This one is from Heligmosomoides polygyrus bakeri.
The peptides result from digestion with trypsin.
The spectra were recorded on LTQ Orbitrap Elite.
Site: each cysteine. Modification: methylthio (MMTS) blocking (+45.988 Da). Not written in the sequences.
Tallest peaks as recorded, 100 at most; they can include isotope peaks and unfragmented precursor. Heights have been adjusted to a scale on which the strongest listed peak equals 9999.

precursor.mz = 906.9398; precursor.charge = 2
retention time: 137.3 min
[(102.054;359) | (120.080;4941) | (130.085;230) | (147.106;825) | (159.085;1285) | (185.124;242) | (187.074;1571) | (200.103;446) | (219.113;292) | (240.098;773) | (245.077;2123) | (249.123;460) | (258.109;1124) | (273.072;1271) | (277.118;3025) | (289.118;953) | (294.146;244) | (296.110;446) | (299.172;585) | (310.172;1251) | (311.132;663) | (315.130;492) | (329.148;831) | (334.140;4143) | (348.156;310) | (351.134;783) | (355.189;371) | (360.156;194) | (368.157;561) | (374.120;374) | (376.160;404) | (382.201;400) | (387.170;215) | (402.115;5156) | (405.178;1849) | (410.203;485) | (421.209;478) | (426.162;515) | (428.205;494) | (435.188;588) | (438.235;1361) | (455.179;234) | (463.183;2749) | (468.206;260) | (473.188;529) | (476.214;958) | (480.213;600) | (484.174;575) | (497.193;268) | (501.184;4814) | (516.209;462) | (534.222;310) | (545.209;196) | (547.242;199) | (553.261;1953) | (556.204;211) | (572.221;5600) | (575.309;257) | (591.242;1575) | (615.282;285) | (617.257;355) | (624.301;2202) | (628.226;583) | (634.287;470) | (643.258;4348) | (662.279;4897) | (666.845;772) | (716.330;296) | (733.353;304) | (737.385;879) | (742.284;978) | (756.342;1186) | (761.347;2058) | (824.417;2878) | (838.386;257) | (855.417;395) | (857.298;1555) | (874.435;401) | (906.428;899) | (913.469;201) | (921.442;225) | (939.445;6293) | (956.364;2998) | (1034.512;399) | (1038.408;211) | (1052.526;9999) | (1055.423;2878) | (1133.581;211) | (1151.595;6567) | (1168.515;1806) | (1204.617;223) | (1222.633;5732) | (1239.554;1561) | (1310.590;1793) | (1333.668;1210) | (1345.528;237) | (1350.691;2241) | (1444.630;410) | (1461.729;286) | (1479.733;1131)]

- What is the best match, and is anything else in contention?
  {"DAFEQAVIDSLADQYK": 0.99}

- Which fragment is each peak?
  102.054 [imm. E], 120.080 [imm. F], 130.085 [y1-17], 187.074 [b2], 200.103 [internal QA], 219.113 [internal AF], 240.098 [internal EQ-18], 249.123 [internal FE-28], 258.109 [internal EQ], 277.118 [internal FE], 299.172 [internal QAV], 315.130 [internal ADQ], 329.148 [internal EQA], 334.140 [b3], 348.156 [internal AFE], 405.178 [internal FEQ], 421.209 [y3-17], 435.188 [a4], 438.235 [y3], 463.183 [b4], 476.214 [internal AFEQ], 553.261 [y4], 591.242 [b5], 624.301 [y5], 634.287 [a6], 662.279 [b6], 666.845 [y12-18^2], 733.353 [a7], 737.385 [y6], 761.347 [b7], 824.417 [y7], 874.435 [b8], 939.445 [y8], 1034.512 [y9-18], 1052.526 [y9], 1133.581 [y10-18], 1151.595 [y10], 1204.617 [y11-18], 1222.633 [y11], 1333.668 [y12-17], 1350.691 [y12], 1461.729 [y13-18], 1479.733 [y13]

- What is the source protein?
  glutathione transferase (HPBE_LOCUS24665, A0A183GPP6), residues 81 to 96.

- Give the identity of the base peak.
  At m/z 1052.526 the ion is y9, which denotes the last 9 residues (IDSLADQYK), charge 1+.

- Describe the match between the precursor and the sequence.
  Calculated m/z 906.9362 implies an error of +4.0 ppm.

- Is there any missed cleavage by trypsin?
  No.